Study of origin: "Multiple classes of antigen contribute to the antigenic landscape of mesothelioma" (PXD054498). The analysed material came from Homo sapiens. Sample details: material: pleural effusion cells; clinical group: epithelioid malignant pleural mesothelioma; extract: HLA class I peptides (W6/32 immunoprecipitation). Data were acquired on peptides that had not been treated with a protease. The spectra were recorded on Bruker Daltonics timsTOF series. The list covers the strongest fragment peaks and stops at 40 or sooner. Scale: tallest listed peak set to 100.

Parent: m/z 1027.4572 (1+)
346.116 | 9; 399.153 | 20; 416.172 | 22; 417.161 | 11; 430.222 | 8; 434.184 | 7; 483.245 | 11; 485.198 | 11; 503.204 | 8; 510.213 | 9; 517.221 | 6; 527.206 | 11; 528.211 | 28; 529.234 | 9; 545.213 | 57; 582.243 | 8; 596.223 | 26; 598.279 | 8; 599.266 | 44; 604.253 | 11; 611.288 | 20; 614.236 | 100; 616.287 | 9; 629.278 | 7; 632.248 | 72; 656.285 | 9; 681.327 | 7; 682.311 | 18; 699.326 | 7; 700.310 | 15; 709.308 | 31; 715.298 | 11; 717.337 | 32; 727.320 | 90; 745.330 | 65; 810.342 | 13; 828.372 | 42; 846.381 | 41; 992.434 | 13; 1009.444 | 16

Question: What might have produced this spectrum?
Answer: ETDAQSITY
How sure: 99%

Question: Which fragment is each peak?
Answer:
b6-H2O	614.236
b7-H2O	727.320
b6	632.248
b7	745.330
b5	545.213
b8-H2O	828.372
b8	846.381
a7	717.337
TDAQ internal	416.172
b4-H2O	399.153
y5	611.288
y6	682.311
precursor-H2O	1009.444
b4	417.161
y4	483.245
a6	604.253
b5-H2O	527.206
b3	346.116
QSIT internal	430.222
a5	517.221